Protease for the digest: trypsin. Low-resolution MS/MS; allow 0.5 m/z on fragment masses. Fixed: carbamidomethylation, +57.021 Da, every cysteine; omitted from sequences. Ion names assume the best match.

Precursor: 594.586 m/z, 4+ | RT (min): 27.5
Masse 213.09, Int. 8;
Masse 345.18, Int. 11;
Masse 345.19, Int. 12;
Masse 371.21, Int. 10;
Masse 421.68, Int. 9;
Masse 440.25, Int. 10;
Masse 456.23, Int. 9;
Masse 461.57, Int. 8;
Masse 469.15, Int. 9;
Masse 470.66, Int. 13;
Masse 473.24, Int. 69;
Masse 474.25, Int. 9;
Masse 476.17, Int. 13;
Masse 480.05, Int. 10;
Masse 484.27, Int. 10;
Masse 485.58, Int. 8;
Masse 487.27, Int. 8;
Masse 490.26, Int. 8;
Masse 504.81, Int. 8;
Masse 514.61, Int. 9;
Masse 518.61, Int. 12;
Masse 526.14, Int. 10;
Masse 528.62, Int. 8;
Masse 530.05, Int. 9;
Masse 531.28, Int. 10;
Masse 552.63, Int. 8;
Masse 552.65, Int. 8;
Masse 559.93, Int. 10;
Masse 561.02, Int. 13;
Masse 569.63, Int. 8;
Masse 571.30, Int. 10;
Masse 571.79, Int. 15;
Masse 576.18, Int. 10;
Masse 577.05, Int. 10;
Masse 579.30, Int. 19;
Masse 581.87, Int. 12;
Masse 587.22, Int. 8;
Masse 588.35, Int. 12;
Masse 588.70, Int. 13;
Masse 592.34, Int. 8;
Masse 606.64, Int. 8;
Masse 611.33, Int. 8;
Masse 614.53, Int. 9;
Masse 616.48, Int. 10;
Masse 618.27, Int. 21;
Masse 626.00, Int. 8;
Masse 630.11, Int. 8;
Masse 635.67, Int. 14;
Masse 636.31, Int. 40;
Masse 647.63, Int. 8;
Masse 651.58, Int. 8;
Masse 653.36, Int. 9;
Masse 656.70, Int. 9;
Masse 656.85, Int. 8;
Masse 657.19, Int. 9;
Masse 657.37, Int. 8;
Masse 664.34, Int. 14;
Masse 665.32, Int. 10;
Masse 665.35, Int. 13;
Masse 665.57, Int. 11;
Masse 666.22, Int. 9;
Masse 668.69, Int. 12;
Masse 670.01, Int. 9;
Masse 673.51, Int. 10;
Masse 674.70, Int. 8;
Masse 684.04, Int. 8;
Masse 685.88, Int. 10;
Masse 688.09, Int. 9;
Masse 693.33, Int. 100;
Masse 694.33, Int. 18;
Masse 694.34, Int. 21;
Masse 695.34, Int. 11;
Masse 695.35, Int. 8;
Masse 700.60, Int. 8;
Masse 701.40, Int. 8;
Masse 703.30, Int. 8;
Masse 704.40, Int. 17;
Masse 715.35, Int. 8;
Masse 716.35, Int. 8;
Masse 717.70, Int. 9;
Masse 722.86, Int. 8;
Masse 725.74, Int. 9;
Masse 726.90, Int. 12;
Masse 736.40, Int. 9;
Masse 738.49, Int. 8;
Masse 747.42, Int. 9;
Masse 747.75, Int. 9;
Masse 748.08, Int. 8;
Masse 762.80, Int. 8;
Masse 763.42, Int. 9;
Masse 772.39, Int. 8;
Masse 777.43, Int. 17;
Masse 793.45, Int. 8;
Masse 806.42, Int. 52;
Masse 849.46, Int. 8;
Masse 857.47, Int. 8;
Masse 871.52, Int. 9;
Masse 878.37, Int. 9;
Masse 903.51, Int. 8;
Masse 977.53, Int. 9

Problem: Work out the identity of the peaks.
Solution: 345.19 y3; 473.24 y5; 636.31 y6; 693.33 y7; 806.42 y8; 747.42 y14++; 571.30 b5; 456.23 y5-NH3; 618.27 y6-H2O; 738.49 y14-H2O++; 977.53 b9-H2O; 474.25 y5 13C; 694.33 y7 13C

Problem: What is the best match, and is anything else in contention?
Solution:
  AEKNKPTLIM(+15.99)VKTVIGYGAPTK - confident

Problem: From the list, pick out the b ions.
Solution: b5.